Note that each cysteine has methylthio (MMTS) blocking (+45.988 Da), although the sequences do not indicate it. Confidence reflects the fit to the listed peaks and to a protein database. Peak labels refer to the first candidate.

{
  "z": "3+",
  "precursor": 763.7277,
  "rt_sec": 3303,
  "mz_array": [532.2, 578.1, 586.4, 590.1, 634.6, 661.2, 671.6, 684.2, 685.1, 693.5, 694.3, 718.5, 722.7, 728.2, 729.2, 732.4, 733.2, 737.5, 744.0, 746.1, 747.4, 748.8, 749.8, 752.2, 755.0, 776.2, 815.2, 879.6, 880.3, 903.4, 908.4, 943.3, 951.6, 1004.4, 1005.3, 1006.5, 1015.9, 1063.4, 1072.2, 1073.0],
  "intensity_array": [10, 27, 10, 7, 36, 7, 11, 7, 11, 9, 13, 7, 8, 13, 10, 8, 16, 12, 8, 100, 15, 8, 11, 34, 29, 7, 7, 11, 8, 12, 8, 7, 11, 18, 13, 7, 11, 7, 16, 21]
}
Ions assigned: 532.2 y5 | 661.2 y6 | 903.4 y8 | 1004.4 y9 | 671.6 y19(3+) | 943.3 b9 | 694.3 b14(2+) | 815.2 b16(2+) | 879.6 b17(2+) | 951.6 b19(2+) | 1015.9 b20(2+) | 1072.2 b21(2+) | 748.8 b15-H2O(2+) | 634.6 b13-H2O(2+) or b6 | 1005.3 y9 iso1
Match: ACGVTRPVIAASITQNEGSQLK
How sure: firm, 99%
Also possible: none close
Modifications: only the fixed ones
Elemental formula: C95H165N29O32S2
Mass error: -0.2 ppm
Bonds covered: 9 of 21
Source protein: Small nuclear ribonucleoprotein associated homolog 13 (snu-13, Q21568)
Order not fixed by the main ion series: A1-G3, V4-I9, A10-I13, Q15-N16, G18-S19

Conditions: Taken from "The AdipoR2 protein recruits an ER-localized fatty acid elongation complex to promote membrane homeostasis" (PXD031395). Species listed for the study: Caenorhabditis elegans and Homo sapiens. The sample: material: whole worms; extract: anti-HA immunoprecipitate; method: Orbitrap Fusion, CID ion trap. The digest was prepared with trypsin. The data were collected using CID fragmentation. Fragment masses are of low resolution, good to about 0.5 m/z.